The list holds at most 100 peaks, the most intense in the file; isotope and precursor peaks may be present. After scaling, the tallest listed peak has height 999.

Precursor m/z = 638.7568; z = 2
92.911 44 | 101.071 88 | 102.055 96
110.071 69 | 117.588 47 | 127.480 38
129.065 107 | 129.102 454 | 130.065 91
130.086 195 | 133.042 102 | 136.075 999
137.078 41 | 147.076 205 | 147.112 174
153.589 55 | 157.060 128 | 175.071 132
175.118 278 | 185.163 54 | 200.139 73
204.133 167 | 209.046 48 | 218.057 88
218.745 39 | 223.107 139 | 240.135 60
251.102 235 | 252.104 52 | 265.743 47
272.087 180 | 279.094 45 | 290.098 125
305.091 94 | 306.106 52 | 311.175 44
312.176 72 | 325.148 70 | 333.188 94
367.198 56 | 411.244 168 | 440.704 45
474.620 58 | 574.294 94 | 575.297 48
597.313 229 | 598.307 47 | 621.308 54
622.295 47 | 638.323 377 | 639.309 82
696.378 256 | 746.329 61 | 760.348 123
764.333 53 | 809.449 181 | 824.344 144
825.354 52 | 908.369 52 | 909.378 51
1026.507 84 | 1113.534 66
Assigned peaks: 147.112 y1 +K, 333.188 y2 +W, 824.344 y7, 175.071 b2 +SS, 290.098 b3 +D, 129.102 y1-H2O, 130.086 y1-NH3, 574.294 y5-CH4SO, 157.060 b2-H2O, 272.087 b3-H2O, 147.076 a2, 102.055 Imm-E, 136.075 Imm-Y, 137.078 Imm-Y M+1, 575.297 y5-CH4SO M+1, 825.354 y7 M+1
What it could be:
1) SSDYGESM[Oxidation]AWK | 98%
Mods: oxidation on M8
Elemental formula: C54H77N13O21S
Calculated monoisotopic mass: 1275.5078 Da
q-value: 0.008
Protein: Precorrin-2 C(20)-methyltransferase (cobI, A0A0K2GAM2)
Protein positions: 38-48
Protein's organism: Nitrospira moscoviensis
Measured neutral mass: 1275.499 Da
Order not shown by the fragments: G5-A9

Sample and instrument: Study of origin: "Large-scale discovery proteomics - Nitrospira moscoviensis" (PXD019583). The sample analysed here came from Nitrospira moscoviensis. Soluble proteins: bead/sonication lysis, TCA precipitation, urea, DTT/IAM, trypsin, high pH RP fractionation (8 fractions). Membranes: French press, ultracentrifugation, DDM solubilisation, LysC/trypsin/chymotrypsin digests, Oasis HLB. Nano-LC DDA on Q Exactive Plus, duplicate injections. Digestion: trypsin.